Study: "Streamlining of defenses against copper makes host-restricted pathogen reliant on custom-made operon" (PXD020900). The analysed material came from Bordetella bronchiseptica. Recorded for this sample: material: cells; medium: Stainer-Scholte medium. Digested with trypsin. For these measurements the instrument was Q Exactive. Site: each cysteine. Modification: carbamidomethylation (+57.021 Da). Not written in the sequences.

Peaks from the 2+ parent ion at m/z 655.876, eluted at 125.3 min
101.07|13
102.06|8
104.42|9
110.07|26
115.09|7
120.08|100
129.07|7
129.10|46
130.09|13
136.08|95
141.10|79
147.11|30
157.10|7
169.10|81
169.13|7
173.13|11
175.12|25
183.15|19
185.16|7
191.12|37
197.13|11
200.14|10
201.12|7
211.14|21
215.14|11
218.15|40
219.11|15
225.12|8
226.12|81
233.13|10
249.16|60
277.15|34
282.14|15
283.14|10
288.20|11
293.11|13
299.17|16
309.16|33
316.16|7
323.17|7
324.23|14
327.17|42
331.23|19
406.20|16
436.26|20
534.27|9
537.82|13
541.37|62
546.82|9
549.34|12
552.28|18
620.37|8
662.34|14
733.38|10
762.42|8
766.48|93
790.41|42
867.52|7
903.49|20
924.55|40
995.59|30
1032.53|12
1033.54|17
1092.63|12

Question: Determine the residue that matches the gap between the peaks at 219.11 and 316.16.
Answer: It works out to 97.05, which fits proline (P) (residue mass 97.05).

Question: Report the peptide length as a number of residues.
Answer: A total of 13 residues.

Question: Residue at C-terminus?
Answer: Lysine, written K.

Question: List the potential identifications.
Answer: FAPAGTPQPIIAK [99%]

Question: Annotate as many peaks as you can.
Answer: y1 at 147.11, y2 at 218.15, y3 at 331.23, y5 at 541.37, y7 at 766.48, y8 at 867.52, y9 at 924.55, y10 at 995.59, y11 at 1092.63, y11++ at 546.82, b2 at 219.11, b3 at 316.16, y1-H2O at 129.10, y1-NH3 at 130.09, y2-H2O at 200.14, y2-NH3 at 201.12, y11-H2O++ at 537.82, a2 at 191.12, int(PAG) at 226.12, int(TPQ-H2O) at 309.16, int(PQP) at 323.17, int(PII) at 324.23, int(TPQ) at 327.17, int(PQPI) at 436.26, int(PQPII) at 549.34, int(PAGTPQ) at 552.28, int(PQPIIA) at 620.37, immonium Q at 101.07, immonium F at 120.08

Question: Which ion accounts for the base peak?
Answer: Ion immonium F is the peak at m/z 120.08: the immonium ion of phenylalanine.

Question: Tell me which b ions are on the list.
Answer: b2 and b3.